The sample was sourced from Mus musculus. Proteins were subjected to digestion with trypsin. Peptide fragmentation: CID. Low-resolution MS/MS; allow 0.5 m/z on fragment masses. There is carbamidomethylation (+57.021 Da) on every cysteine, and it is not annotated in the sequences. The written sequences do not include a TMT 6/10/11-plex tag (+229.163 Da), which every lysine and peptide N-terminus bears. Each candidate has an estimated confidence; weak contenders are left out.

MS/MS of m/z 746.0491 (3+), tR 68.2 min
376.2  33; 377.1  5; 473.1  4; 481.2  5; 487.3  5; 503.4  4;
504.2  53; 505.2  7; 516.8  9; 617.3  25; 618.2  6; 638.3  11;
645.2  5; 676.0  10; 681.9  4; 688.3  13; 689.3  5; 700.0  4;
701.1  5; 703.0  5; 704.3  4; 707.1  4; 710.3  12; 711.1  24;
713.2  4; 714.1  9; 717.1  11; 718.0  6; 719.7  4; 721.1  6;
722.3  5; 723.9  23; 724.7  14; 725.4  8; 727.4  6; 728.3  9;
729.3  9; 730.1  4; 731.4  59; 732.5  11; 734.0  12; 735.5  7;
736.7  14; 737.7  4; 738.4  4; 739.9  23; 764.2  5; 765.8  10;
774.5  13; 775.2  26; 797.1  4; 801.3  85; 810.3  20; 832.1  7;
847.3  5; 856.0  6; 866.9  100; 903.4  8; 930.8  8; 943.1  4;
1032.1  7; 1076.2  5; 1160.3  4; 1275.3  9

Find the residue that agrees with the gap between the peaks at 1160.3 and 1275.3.
The spacing comes out at 115.0. That corresponds to aspartate (D), residue mass 115.0.

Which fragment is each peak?
376.2 (y1); 377.1 (y1 13C); 481.2 (y6++); 504.2 (y2); 505.2 (y2 13C); 516.8 (b8++); 617.3 (y3); 618.2 (y3 13C); 638.3 (b10++); 688.3 (y4); 689.3 (y4 13C); 731.4 (b11++); 739.9 (p-H2O+++); 765.8 (b12-H2O++); 774.5 (b12++); 801.3 (b13-H2O++); 810.3 (b13++); 866.9 (b14++); 903.4 (b7); 930.8 (b15++); 1160.3 (b9); 1275.3 (b10)

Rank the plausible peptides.
ATDPSMAEQDWSAIQK 0.99